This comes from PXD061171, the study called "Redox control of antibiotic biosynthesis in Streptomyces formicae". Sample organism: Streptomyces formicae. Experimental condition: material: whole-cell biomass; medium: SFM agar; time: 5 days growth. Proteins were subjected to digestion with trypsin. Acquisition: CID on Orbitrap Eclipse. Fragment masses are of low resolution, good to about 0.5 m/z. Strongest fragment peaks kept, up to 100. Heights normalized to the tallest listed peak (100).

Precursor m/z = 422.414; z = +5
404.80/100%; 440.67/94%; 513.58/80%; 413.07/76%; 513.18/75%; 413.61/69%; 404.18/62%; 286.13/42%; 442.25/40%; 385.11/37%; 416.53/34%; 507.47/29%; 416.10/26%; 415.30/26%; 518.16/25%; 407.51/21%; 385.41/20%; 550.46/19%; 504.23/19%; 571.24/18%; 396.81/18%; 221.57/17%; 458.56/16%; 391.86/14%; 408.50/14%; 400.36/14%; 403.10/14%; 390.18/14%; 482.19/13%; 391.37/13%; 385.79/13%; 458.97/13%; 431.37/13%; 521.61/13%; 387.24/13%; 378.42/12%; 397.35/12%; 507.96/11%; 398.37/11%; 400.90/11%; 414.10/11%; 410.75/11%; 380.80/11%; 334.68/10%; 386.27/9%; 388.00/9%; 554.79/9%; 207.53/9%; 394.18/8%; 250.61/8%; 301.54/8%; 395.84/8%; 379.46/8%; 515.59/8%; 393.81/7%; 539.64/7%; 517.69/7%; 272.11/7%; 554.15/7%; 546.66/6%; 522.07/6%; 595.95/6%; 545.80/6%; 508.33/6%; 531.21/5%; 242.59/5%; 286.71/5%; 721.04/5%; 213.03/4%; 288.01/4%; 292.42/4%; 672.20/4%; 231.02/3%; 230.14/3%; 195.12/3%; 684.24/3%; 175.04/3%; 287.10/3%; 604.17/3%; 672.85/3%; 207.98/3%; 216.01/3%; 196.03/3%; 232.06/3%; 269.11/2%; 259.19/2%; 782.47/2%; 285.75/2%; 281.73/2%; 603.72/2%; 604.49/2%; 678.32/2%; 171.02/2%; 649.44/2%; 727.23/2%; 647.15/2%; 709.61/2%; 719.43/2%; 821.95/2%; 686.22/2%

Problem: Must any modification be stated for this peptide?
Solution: Reportable modification: yes; a TMTpro tag on the N-terminus.

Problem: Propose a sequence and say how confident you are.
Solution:
#1 (+304.21)-HEPPHQAHQSHQSQR - 0.98

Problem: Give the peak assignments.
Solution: y1 = 175.04 | y3 = 390.18 | y4 = 518.16 | y8++ = 504.23 | y10++ = 603.72 | y10+++ = 403.10 | y13+++ = 513.58 | b1 = 442.25 | b1++ = 221.57 | b2 = 571.24 | b3++ = 334.68 | b8+++ = 413.61 | b2++ or y2-NH3 = 286.13

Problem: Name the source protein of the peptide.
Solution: Cell division protein SepF (sepF, A0A291Q6G8), residues 44 to 58.

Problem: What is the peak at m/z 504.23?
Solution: m/z 504.23 = y8++; the last 8 residues (HQSHQSQR), charge 2+.